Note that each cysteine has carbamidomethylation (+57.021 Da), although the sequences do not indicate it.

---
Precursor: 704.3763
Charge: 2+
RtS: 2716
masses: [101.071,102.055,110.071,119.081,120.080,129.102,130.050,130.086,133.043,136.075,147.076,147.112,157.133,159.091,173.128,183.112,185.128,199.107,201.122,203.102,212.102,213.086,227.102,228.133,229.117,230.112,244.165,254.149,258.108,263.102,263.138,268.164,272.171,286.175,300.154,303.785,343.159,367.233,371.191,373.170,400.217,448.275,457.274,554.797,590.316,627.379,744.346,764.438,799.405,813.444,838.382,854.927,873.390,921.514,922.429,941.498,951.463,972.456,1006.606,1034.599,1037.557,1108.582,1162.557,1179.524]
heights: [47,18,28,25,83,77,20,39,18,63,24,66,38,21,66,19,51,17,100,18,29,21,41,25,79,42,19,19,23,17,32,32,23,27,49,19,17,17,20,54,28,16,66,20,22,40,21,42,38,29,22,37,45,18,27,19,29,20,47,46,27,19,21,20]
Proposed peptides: {"DLAACIHGLPNVK": "90%"}
Mods: only the fixed ones | Elemental formula: C61H102N18O18S | Theoretical neutral mass: 1406.7340 Da | Bond coverage: 9 of 12 | Measured neutral mass: 1406.738 Da | Residues whose order the peaks leave open: D1-L2, C5-I6, P10-N11
Identified fragments:
* 110.071 = imm. H
* 129.102 = y1-H2O
* 130.086 = y1-NH3
* 133.043 = imm. C(cam)
* 147.112 = y1
* 201.122 = a2
* 229.117 = b2
* 268.164 = GLP internal
* 300.154 = b3
* 371.191 = b4
* 457.274 = y4
* 554.797 = y10++
* 590.316 = y11++
* 627.379 = y6
* 764.438 = y7
* 838.382 = b8
* 951.463 = b9
* 1037.557 = y9
* 1108.582 = y10
* 1162.557 = b11
Likely interfering peptide: IATVQGTQEQIQHVESTIK, 3+, precursor 704.04. Ions: b2 185.128, b3 286.175, y4 448.275, y7 813.444, y8 941.498

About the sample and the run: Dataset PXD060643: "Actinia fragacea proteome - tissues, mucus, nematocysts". Biological source: Actinia fragacea. The sample: extract: SDT buffer protein extract, trypsin digest. Digestion protease: trypsin. Mass spectrometer Q Exactive HF, fragmentation HCD.